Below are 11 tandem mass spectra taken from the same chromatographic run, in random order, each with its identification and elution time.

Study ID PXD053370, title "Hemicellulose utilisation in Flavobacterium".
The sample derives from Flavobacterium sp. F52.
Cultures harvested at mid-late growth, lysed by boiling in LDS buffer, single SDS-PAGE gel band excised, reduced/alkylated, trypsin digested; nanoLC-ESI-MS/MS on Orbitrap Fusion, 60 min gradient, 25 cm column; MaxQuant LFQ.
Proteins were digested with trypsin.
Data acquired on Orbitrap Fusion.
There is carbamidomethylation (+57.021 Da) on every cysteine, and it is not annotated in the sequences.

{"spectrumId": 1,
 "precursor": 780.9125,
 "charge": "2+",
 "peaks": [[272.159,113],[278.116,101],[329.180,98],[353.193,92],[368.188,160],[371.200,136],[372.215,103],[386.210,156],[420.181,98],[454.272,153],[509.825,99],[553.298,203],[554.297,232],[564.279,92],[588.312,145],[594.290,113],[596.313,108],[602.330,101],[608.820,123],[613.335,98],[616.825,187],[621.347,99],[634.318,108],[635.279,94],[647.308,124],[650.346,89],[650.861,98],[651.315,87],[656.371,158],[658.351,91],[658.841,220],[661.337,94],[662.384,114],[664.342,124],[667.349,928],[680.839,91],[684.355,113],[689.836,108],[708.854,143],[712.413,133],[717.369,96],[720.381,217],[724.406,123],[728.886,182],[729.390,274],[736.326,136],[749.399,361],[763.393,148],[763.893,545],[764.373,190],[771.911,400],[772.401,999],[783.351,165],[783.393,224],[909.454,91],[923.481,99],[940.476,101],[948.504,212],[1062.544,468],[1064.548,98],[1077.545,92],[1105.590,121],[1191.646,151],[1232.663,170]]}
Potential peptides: {"NLTGLNAQQHIHSK": "99%"}
Peak identities: 772.401 -> prec-NH3++, 667.349 -> y12++, 1062.544 -> y9, 771.911 -> prec-H2O++, 749.399 -> y6, 658.841 -> y12-NH3++, 948.504 -> y8, 616.825 -> y11++, 1232.663 -> y11, 368.188 -> b4-H2O, 656.371 -> a7, 386.210 -> b4, 588.312 -> y10++, 371.200 -> y3, 664.342 -> b12++, 272.159 -> int LTG, 684.355 -> b7, 596.313 -> b6-NH3, 940.476 -> b9, 621.347 -> y5, 329.180 -> b3, 613.335 -> b6, 353.193 -> y3-H2O, 1077.545 -> b10, 658.351 -> y12-H2O++
Elution time: 14.3 minutes

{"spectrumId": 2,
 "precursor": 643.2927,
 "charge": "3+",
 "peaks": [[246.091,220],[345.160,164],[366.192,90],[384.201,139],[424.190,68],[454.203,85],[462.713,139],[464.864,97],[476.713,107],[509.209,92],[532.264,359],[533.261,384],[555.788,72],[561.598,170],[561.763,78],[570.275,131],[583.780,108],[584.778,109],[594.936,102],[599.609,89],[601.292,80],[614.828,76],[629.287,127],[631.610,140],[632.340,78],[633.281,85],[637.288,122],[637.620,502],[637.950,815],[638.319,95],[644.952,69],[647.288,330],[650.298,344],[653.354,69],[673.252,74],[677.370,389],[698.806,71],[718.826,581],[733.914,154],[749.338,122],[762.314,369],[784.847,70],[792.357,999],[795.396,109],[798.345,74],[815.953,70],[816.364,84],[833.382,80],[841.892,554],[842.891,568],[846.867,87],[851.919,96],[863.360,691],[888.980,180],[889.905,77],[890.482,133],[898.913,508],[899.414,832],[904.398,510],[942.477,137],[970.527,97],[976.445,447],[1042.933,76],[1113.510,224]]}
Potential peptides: {"MNVFHWHLTDDNGWR": "99%"}
Peak identities: 792.357 -> y12++, 899.414 -> y14++ iso1, 637.950 -> prec-NH3+++ iso1, 863.360 -> y7, 718.826 -> y11++, 841.892 -> y13++, 898.913 -> y14++, 637.620 -> prec-NH3+++, 976.445 -> y8, 533.261 -> b8++, 762.314 -> y6, 532.264 -> y4, 650.298 -> y10++, 647.288 -> y5, 1113.510 -> y9, 246.091 -> b2, 561.598 -> y13+++, 345.160 -> b3, 384.201 -> int VFH, 629.287 -> b5, 637.288 -> prec-H2O+++, 583.780 -> b9++, 476.713 -> b7++, 599.609 -> y14+++, 601.292 -> a5, 833.382 -> y13-NH3++, 889.905 -> y14-H2O++, 798.345 -> b6-NH3, 698.806 -> b11++
Elution time: 36.3 minutes

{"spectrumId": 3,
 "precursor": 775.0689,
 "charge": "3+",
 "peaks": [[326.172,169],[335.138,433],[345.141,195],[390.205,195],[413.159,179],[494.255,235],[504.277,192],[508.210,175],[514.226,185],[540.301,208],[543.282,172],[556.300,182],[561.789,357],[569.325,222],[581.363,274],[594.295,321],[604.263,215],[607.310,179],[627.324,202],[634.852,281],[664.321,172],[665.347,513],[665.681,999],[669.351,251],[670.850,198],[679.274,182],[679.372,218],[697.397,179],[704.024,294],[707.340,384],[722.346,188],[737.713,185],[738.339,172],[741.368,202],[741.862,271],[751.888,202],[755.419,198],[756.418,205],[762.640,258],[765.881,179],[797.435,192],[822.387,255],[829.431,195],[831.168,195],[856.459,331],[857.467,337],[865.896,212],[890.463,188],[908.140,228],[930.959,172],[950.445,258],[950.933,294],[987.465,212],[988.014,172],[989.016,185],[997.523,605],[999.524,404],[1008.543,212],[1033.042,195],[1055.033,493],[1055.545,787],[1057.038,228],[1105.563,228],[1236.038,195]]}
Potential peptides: {"ITDPIEKIPEEAMTMILHGGK": "99%"}
Peak identities: 665.681 -> y18+++ iso1, 997.523 -> y18++, 665.347 -> y18+++, 1055.033 -> y19++, 707.340 -> y13++, 857.467 -> y8 iso1, 856.459 -> y8, 594.295 -> y11++, 581.363 -> int PIEKI, 669.351 -> b6, 494.255 -> y9++, 1105.563 -> y20++, 540.301 -> b5, 755.419 -> y7, 797.435 -> b7, 989.016 -> y18-NH3++
Elution time: 43.9 minutes

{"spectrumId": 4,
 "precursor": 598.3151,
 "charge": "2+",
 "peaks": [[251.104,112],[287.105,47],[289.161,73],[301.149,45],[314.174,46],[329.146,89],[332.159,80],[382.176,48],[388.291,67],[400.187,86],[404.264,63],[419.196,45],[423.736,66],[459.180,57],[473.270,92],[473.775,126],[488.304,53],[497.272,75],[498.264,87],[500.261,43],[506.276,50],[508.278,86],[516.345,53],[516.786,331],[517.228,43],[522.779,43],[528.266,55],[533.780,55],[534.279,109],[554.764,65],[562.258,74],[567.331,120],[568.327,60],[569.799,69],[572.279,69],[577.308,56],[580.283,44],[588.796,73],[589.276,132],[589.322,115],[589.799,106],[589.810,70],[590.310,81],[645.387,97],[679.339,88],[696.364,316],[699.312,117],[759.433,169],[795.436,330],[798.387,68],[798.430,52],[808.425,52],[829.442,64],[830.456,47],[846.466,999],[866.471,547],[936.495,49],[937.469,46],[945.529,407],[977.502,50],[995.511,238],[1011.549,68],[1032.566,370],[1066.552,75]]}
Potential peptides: {"YSVSNEQLKK": "99%"}
Peak identities: 846.466 -> y7, 945.529 -> y8, 1032.566 -> y9, 516.786 -> y9++, 759.433 -> y6, 251.104 -> b2, 645.387 -> y5, 473.270 -> y8++, 508.278 -> y9-NH3++, 332.159 -> b3-H2O, 388.291 -> y3, 423.736 -> y7++, 829.442 -> y7-NH3, 459.180 -> int SNEQ, 516.345 -> y4, 301.149 -> int VSN
Likely also present: GAAEAVEYTKR/2 at m/z 597.81, with 329.146 -> b4, 696.364 -> y5, 795.436 -> y6, 866.471 -> y7, 995.511 -> y8, 1066.552 -> y9
Elution time: 13.2 minutes

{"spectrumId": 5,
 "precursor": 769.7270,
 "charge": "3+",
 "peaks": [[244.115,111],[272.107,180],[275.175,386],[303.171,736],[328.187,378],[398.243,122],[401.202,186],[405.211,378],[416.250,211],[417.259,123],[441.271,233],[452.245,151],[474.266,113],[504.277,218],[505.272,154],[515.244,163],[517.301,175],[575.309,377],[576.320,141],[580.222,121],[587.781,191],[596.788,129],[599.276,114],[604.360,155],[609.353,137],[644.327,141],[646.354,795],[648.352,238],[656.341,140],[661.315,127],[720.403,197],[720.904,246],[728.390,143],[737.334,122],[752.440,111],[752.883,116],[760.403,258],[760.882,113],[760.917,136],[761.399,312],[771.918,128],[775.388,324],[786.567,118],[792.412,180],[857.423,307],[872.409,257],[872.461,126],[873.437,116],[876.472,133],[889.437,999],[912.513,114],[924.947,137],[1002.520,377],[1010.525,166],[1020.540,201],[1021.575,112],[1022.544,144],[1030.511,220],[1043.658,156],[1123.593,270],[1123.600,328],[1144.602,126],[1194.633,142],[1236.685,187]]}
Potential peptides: {"VDLLDATEYATILNEAAVNSGK": "99%"}
Peak identities: 889.437 -> y9, 646.354 -> y7, 328.187 -> b3, 405.211 -> y4, 575.309 -> y6, 1002.520 -> y10, 775.388 -> y8, 857.423 -> b8, 872.409 -> y9-NH3, 441.271 -> b4, 504.277 -> y5, 401.202 -> int LDAT, 728.390 -> b7, 924.947 -> y18-H2O++
Elution time: 44.3 minutes

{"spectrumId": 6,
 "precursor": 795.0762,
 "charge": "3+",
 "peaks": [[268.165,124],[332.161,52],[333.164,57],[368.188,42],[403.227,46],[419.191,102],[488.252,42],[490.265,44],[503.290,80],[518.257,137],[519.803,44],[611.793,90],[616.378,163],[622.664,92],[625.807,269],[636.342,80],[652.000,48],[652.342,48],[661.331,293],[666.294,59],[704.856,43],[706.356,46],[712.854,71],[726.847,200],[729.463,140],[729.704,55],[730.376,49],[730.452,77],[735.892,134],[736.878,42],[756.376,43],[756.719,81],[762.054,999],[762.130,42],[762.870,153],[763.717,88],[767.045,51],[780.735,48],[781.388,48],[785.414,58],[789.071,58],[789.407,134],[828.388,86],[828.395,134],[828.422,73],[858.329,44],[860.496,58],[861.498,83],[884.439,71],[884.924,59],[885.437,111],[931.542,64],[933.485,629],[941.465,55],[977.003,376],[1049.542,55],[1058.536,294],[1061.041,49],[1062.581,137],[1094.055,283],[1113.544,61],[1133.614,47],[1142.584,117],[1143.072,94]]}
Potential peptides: {"VPAYSPQAVAEHAMAMILTLNR": "99%"}
Peak identities: 762.054 -> y21+++, 933.485 -> y17++, 977.003 -> y18++, 1058.536 -> y19++, 661.331 -> b13++, 1094.055 -> y20++, 625.807 -> b12++, 726.847 -> b14++, 616.378 -> y5, 729.463 -> y6, 518.257 -> b5, 1062.581 -> y9, 735.892 -> y13++, 789.407 -> prec-NH3+++, 268.165 -> b3, 1142.584 -> y21++, 419.191 -> int PAYS, 503.290 -> y4, 884.439 -> b17++, 931.542 -> y8, 1113.544 -> b11, 789.071 -> prec-H2O+++, 860.496 -> y7, 785.414 -> y14++, 729.704 -> y20+++, 1049.542 -> y19-H2O++, 332.161 -> int PAY, 1133.614 -> y10, 490.265 -> a5
Elution time: 46.6 minutes

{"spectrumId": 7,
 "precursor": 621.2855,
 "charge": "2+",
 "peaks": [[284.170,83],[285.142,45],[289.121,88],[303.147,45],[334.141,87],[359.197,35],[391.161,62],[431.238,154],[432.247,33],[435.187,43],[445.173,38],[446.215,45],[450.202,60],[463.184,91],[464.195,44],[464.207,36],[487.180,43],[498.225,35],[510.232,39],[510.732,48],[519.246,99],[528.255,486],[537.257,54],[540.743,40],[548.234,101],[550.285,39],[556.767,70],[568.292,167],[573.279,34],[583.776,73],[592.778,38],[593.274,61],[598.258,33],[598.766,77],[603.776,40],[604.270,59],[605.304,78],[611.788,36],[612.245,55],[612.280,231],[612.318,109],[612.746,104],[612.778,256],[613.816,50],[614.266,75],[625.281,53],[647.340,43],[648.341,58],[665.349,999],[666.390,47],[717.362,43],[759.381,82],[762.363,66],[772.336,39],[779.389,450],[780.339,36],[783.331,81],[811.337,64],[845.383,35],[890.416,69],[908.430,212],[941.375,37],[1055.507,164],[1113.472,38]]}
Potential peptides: {"GEFENPHFHK": "99%"}
Peak identities: 665.349 -> y5, 528.255 -> y8++, 779.389 -> y6, 612.778 -> prec-NH3++, 612.280 -> prec-H2O++, 908.430 -> y7, 568.292 -> y4, 1055.507 -> y8, 431.238 -> y3, 548.234 -> b9++, 519.246 -> y8-H2O++, 463.184 -> b4, 334.141 -> b3, 284.170 -> y2, 583.776 -> y9-H2O++, 890.416 -> y7-H2O, 762.363 -> y6-NH3, 811.337 -> b7, 391.161 -> int FEN, 446.215 -> y7-NH3++, 435.187 -> a4, 550.285 -> y4-H2O, 445.173 -> b4-H2O, 592.778 -> y9++, 941.375 -> b8-NH3
Elution time: 14.2 minutes

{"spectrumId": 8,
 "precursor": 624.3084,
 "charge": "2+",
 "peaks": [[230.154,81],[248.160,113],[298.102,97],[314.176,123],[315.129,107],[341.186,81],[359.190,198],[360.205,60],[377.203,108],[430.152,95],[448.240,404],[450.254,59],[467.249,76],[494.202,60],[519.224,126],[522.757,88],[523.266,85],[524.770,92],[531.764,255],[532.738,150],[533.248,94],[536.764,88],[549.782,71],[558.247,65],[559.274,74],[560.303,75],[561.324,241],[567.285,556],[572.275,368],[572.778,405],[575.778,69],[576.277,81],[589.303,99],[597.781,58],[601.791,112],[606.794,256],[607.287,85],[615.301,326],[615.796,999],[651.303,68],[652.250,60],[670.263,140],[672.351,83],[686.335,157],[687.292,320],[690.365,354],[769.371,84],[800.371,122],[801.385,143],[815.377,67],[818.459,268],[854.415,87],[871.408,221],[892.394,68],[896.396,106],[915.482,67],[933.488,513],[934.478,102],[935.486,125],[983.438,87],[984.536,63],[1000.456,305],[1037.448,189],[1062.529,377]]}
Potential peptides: {"NAEDKELAETK": "99%"}
Peak identities: 615.796 -> prec-NH3++, 567.285 -> y10++, 933.488 -> y8, 448.240 -> y4, 1062.529 -> y9, 690.365 -> y6, 615.301 -> prec-H2O++, 687.292 -> b6, 1000.456 -> b9, 818.459 -> y7, 531.764 -> y9++, 561.324 -> y5, 871.408 -> b8, 359.190 -> y3-H2O, 670.263 -> b6-NH3, 800.371 -> b7, 248.160 -> y2, 377.203 -> y3, 315.129 -> b3, 298.102 -> b3-NH3, 430.152 -> b4, 522.757 -> y9-H2O++, 983.438 -> b9-NH3, 672.351 -> y6-H2O, 467.249 -> y8++, 915.482 -> y8-H2O, 558.247 -> b5
Elution time: 11.5 minutes

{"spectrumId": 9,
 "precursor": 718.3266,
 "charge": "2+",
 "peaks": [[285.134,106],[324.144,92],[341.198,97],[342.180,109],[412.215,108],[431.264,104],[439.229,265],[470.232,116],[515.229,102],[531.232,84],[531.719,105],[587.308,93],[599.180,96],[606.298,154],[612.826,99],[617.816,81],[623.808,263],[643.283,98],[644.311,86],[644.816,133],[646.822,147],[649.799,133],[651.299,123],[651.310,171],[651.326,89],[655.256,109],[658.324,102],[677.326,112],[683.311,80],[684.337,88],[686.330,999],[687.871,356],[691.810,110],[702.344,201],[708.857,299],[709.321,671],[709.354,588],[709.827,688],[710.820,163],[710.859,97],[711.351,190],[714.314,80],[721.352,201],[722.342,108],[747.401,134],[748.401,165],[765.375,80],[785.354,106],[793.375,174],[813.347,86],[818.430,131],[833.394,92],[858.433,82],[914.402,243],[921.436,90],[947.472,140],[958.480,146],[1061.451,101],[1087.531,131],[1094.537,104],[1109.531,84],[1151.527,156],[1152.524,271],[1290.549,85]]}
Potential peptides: {"HFTEQAAEM(ox)VEK": "99%"}
Peak identities: 686.330 -> a6, 709.827 -> prec-NH3++, 709.321 -> prec-H2O++, 914.402 -> b8, 793.375 -> y7, 1151.527 -> y10, 649.799 -> y11++, 1087.531 -> y10-CH4SO, 651.299 -> y5, 722.342 -> y6, 285.134 -> b2, 785.354 -> b7, 515.229 -> b4, 1061.451 -> b9, 643.283 -> b5, 921.436 -> y8, 714.314 -> b6
Elution time: 14.7 minutes

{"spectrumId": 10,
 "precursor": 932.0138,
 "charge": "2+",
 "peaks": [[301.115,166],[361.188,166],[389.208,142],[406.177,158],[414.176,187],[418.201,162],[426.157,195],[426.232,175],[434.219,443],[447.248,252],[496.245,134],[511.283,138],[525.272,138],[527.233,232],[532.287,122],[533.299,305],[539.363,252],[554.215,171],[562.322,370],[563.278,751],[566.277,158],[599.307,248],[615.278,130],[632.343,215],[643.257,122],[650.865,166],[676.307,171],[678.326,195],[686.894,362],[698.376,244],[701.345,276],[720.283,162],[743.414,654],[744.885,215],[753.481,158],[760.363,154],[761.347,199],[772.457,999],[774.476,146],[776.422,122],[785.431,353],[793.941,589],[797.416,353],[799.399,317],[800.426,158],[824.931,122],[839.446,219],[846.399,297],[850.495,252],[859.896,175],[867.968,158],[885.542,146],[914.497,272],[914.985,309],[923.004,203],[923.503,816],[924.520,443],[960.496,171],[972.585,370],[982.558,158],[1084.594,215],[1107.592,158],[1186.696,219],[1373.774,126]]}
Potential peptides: {"YLTNANTISIPLKTDAK": "99%"}
Peak identities: 772.457 -> y7, 923.503 -> prec-NH3++, 563.278 -> b5, 743.414 -> y14++, 793.941 -> y15++, 434.219 -> y4, 562.322 -> y5, 972.585 -> y9, 785.431 -> y15-NH3++, 850.495 -> y16++, 1186.696 -> y11, 923.004 -> prec-H2O++, 761.347 -> b7-NH3, 960.496 -> b9-H2O, 650.865 -> y12++, 760.363 -> b7-H2O, 885.542 -> y8
Elution time: 30.3 minutes

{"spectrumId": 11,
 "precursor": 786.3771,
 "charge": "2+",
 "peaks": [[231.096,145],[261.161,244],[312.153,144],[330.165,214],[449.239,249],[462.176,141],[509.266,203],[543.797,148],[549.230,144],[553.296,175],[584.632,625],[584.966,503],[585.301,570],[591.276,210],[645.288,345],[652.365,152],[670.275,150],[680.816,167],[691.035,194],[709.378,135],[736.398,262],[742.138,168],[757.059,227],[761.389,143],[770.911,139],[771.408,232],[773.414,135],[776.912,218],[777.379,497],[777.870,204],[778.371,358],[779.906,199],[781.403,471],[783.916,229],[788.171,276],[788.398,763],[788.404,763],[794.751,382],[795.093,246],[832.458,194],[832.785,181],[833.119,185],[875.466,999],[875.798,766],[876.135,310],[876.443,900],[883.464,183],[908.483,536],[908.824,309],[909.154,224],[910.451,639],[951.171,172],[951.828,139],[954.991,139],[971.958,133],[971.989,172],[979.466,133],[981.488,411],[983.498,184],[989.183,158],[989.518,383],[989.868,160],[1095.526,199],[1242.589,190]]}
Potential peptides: {"ITDFNAEEVTAYAK": "99%"}
Peak identities: 910.451 -> y8, 777.379 -> prec-H2O++, 781.403 -> y7, 981.488 -> y9, 778.371 -> prec-NH3++ iso1, 645.288 -> b6-NH3, 330.165 -> b3, 591.276 -> b5, 777.870 -> prec-NH3++, 1095.526 -> y10, 1242.589 -> y11, 553.296 -> y5, 652.365 -> y6, 312.153 -> b3-H2O
Elution time: 31.6 minutes